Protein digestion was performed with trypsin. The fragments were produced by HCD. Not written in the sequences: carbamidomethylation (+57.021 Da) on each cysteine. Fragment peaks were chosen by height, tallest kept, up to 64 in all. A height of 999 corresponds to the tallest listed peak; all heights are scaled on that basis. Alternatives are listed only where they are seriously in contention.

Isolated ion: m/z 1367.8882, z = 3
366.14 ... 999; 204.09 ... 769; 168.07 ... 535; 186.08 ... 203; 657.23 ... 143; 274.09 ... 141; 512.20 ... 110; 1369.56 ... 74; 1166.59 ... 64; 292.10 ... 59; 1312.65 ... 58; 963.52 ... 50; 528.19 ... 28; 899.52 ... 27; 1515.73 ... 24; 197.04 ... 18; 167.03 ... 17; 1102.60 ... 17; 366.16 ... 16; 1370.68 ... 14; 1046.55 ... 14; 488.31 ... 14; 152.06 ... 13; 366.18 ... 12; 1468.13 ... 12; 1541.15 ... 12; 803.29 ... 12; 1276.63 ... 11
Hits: no reliable match
Precursor neutral mass: 4100.643 Da